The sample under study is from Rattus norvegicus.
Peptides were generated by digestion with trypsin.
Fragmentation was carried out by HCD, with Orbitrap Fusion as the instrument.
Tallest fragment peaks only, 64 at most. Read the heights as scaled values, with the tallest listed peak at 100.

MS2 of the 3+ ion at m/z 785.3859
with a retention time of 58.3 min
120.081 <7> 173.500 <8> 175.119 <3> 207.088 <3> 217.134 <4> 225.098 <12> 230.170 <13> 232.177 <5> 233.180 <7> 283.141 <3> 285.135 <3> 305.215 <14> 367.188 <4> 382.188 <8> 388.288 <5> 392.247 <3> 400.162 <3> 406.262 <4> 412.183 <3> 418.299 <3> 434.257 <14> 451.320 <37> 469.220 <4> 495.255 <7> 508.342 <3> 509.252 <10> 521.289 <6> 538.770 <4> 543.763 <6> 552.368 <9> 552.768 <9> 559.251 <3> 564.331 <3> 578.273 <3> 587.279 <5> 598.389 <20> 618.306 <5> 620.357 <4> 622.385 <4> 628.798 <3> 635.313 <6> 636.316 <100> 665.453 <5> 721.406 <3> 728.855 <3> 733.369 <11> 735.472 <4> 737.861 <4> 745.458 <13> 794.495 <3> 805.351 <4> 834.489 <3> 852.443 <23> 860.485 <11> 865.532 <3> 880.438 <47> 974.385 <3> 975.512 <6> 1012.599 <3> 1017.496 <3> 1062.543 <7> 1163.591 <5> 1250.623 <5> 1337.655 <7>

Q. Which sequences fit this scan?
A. [+304.2071]-ESDPFHSSTSDDFFK[+304.2071], probability 99%

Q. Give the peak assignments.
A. y1 (451.32); y2 (598.39); y3 (745.46); y4 (860.49); y5 (975.51); y6 (1062.54); y7 (1163.59); y8 (1250.62); y9 (1337.66); y10²⁺ (737.86); b1 (434.26); b2 (521.29); b3 (636.32); b4 (733.37); b5 (880.44); b6 (1017.50); b6²⁺ (509.25); b7²⁺ (552.77); b12²⁺ (805.35); y10-H2O²⁺ (728.86); b3-H2O (618.31); b7-H2O²⁺ (543.76); b8-H2O²⁺ (587.28); a1 (406.26); a5 (852.44); int HS-H2O (207.09); int HS (225.10); int FH (285.14); int PFH (382.19); int PFHS (469.22); imm(F) (120.08); whole tag (305.22)

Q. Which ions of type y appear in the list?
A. y1, y2, y3, y4, y5, y6, y7, y8, y9 and y10.